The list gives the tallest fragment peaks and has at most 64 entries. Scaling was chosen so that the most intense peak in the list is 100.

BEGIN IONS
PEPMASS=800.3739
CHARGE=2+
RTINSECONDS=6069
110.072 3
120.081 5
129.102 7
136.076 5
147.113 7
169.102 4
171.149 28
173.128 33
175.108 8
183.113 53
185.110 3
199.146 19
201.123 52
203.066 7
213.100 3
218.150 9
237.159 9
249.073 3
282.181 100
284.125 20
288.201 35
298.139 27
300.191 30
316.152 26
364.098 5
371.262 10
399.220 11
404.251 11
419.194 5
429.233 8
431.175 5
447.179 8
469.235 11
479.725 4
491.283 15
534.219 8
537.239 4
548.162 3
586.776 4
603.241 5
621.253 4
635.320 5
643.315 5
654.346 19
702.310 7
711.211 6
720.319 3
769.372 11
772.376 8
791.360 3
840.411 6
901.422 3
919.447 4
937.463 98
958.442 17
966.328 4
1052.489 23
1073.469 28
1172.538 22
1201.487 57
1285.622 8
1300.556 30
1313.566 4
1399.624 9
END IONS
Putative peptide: VTVVC[Methylthio]DPADYSSVAK [almost certain]
Mods: methylthio (MMTS) blocking on C5
Chemical formula: C68H110N16O24S2
Mass error: +0.8 ppm
Cleavages seen: 12 of 14
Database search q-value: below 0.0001
Observed mass: 1598.733 Da
Order not shown by the fragments: V1-T2, S12-V13
Interpreted peaks: 129.102 is y1-H2O, 136.076 is immonium Y, 147.113 is y1, 171.149 is VV-CO internal, 173.128 is a2, 183.113 is b2-H2O, 199.146 is VV internal, 201.123 is b2, 218.150 is y2, 249.073 is VC[Methylthio] internal, 282.181 is b3-H2O, 284.125 is DPA internal, 300.191 is b3, 364.098 is VC[Methylthio]D internal, 404.251 is y4, 469.235 is y9²⁺, 491.283 is y5, 534.219 is PADYS internal, 621.253 is PADYSS internal, 654.346 is y6, 769.372 is y7, 840.411 is y8, 919.447 is y9-H2O, 937.463 is y9, 1052.489 is y10, 1201.487 is y11, 1300.556 is y12, 1399.624 is y13

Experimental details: In terms of species, the sample is from Gallus gallus. Conditions of this sample: strain: specific-pathogen-free White Leghorn; material: spleen; time: 4 days post-infection. Protease used: trypsin. The instrument was Q Exactive.